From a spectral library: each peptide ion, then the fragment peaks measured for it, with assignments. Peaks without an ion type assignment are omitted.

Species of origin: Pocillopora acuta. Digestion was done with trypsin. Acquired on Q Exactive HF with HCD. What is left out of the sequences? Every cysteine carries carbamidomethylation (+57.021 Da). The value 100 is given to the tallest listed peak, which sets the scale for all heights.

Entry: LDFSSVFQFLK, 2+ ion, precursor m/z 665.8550
120.081 100 immonium F
129.102 26 y1-H2O
130.086 8 y1-NH3
147.113 18 y1
201.123 32 a2
207.113 10 internal-FS-CO
229.118 41 b2
235.107 15 internal-FS
260.197 7 y2
276.134 13 internal-FQ
407.265 16 y3
535.326 9 y4
682.392 27 y5
781.463 11 y6
868.493 28 y7
955.523 31 y8
1102.593 17 y9
1217.617 11 y10
Probability correct: 0.99

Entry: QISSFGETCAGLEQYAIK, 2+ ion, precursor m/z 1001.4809
147.113 42 y1
201.124 24 internal-IS
214.155 100 a2
242.150 47 b2
311.172 23 b3-H2O
329.182 24 b3
363.164 33 internal-QYA
494.299 24 y4
622.359 25 y5
733.386 27 y6-H2O
751.401 34 y6
921.507 65 y8
992.981 41 p-NH3 2+
1152.574 50 y10
1253.622 58 y11
1382.656 23 y12
1439.683 86 y13
1586.742 25 y14
1673.786 21 y15
1760.818 51 y16
Probability correct: 0.98

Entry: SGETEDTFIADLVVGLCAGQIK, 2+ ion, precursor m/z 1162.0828
185.128 15 internal-IA
445.278 18 y4
516.320 14 y5
676.349 41 y6
702.249 16 b7-H2O
720.263 16 b7
846.451 100 y8
849.319 24 b8-H2O
867.326 19 b8
945.524 69 y9
962.415 17 b9-H2O
980.423 17 b9
1044.596 37 y10
1157.680 29 y11
1272.705 39 y12
1343.735 95 y13
1456.818 44 y14
1603.877 28 y15
Probability correct: 0.99

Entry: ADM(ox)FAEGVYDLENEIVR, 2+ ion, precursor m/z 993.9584
175.119 13 y1
263.070 10 internal-DM(ox)
267.116 9 internal-M(ox)F-CO
270.108 6 b3-CH4SO
274.187 8 y2
295.110 10 internal-M(ox)F
334.106 44 b3
366.148 7 internal-M(ox)FA
387.271 9 y3
410.137 8 internal-DM(ox)F
453.180 11 a4
463.160 4 b4-H2O
481.175 16 b4
488.214 12 b5-CH4SO
516.315 4 y4
524.215 7 a5
534.196 4 b5-H2O
552.211 14 b5
617.255 8 b6-CH4SO
630.356 16 y5
674.277 4 b7-CH4SO
681.248 5 b6
738.276 5 b7
759.401 15 y6
773.343 5 b8-CH4SO
837.341 5 b8
872.484 36 y7
987.510 33 y8
1150.574 100 y9
1249.640 20 y10
1306.664 94 y11
1417.691 12 y12-H2O
1435.705 59 y12
1506.744 36 y13
1653.811 17 y14
Probability correct: 0.99